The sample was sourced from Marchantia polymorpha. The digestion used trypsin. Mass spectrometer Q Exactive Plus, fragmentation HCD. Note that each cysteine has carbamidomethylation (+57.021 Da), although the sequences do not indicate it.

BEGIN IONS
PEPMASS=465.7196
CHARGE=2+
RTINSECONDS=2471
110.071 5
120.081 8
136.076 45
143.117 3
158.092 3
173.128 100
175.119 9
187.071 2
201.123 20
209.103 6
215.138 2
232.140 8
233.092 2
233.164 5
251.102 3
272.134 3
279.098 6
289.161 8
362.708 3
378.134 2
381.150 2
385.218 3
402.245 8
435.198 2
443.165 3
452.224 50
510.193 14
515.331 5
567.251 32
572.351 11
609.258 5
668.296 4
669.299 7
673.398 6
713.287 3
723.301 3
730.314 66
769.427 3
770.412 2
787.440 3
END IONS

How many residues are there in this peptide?
Residues: 8.

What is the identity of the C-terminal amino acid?
Arginine (R)

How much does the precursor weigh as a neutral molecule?
The expression (m/z − 1.00728) × 2 evaluates to 929.425 Da.

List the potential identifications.
  SLYDYGGR (99%)

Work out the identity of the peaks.
136.076 immonium Y; 158.092 y1-NH3; 173.128 a2; 175.119 y1; 201.123 b2; 232.140 y2; 251.102 YD-CO internal; 272.134 y3-NH3; 279.098 YD internal; 289.161 y3; 435.198 y4-NH3; 452.224 y4; 567.251 y5; 713.287 y6-NH3; 730.314 y6

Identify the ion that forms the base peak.
The ion observed at m/z 173.128 is a2. It represents the first 2 residues (SL), charge 1+, minus CO.

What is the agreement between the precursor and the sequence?
The theoretical m/z is 465.7194, which gives an error of +0.4 ppm.

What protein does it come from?
GDSL esterase/lipase (AXG93_3891s1080, A0A176WNF7), residues 229 to 236; the same sequence is also encoded elsewhere (other genes: 1).

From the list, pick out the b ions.
b2.